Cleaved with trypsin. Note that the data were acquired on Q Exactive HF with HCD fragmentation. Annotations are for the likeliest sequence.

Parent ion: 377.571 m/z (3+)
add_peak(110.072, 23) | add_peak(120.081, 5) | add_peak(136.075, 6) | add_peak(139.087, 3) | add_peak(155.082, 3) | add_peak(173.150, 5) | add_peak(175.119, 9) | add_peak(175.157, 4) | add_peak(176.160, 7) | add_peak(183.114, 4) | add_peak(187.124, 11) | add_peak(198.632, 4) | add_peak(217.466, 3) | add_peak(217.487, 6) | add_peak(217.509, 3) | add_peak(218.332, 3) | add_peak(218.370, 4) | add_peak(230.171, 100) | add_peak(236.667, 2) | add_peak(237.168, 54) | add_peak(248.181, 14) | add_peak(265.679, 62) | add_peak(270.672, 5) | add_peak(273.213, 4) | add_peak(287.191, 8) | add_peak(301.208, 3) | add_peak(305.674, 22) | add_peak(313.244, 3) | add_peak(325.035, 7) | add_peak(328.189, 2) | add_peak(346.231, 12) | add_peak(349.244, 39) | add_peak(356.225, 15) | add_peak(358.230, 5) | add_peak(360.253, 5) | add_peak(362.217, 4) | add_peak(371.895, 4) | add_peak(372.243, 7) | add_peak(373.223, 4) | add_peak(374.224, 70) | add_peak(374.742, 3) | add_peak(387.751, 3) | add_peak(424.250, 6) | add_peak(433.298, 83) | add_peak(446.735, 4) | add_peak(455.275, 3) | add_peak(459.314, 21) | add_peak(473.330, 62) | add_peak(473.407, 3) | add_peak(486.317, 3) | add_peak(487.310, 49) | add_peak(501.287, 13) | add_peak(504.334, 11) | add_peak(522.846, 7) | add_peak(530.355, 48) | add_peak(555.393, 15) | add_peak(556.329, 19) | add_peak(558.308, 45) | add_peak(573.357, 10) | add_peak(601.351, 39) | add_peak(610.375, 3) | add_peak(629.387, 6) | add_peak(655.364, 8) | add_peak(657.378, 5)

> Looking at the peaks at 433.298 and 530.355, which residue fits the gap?
The match is proline (P): gap 97.057, residue mass 97.053.

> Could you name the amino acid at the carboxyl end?
K = lysine.

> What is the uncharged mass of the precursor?
The neutral mass is 1129.691 Da, from (m/z − 1.00728) × 3.

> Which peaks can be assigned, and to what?
  433.298 y2 +GK(+229.16)
  530.355 y3 +P
  265.679 y3²⁺
  287.191 b1 +(+229.16)-G
  374.224 b2 +S
  487.310 b3 +L
  601.351 b4 +N
  346.231 a2
  459.314 a3
  573.357 a4
  371.895 precursor-NH3³⁺
  230.171 intact tag

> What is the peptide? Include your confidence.
(+229.16)-GSLNPGK(+229.16), probability 0.85